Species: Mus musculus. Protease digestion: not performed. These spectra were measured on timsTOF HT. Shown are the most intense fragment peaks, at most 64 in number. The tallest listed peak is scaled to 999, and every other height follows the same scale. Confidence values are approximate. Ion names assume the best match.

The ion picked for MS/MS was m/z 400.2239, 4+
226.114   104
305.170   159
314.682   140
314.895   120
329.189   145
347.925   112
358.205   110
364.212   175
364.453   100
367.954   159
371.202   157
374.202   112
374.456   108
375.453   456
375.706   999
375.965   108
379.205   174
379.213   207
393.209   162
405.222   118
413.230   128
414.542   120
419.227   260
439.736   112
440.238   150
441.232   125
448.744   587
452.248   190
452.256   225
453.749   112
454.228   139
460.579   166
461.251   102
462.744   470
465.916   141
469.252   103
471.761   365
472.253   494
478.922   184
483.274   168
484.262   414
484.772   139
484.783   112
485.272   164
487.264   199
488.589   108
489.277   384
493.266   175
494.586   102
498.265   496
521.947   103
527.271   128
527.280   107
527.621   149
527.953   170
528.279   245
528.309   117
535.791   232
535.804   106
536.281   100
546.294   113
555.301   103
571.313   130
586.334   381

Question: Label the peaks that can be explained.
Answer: b9-NH3++ = 498.265 | y4-NH3 = 472.253 | b8-NH3++ = 462.744 | y4 = 489.277 | y5 = 586.334 | y8++ = 471.761 | y9++ = 535.791 | y12+++ = 452.248 | b7++ = 393.209 | b4-NH3 = 440.238 | y6++ = 329.189 | y10++ = 571.313 | y9-NH3++ = 527.271 | internal-GRAQ = 413.230 | b5 = 528.309 | b10-H2O++ = 546.294 | internal-PQSR = 469.252 | b10++ = 555.301

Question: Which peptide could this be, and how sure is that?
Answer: SRGRAQERAPQSRV (very high)

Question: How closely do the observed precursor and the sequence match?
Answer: m/z calculated: 400.2212. Resulting error: +6.8 ppm.